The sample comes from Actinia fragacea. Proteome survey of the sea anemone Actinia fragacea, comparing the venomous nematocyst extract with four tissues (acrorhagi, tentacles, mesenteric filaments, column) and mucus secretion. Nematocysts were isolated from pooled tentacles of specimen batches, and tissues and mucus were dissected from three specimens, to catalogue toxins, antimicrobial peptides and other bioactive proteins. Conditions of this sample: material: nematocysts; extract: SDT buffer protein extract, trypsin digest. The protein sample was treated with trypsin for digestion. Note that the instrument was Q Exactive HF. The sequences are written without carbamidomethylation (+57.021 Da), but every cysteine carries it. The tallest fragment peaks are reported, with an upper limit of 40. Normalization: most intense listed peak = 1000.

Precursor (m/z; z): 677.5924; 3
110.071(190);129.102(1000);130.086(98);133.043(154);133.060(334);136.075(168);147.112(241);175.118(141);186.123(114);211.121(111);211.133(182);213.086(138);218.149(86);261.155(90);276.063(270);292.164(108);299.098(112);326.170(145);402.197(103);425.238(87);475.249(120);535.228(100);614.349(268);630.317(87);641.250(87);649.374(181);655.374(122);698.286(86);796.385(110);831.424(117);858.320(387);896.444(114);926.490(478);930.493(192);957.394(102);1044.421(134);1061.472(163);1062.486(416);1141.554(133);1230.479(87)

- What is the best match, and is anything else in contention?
  DCPDAGNADASVCYNCNK, 99%

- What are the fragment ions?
  y1-H2O	129.102
y1-NH3	130.086
immonium C(cam)	133.043
immonium Y	136.075
y1	147.112
y2	261.155
b2	276.063
y4	535.228
y5	698.286
y6	858.320
y7	957.394
y8	1044.421
y10	1230.479

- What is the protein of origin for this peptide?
  Cellular nucleic acid-binding protein-like (LOC116305876, A0A6P8IX35, Actinia tenebrosa), residues 74 to 91.

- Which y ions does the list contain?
  y1, y2, y4, y5, y6, y7, y8 and y10.

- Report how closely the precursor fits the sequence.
  m/z calculated: 677.5928. Resulting error: -0.5 ppm.

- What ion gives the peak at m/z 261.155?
  The m/z 261.155 peak is y2, meaning the last 2 residues (NK), charge 1+.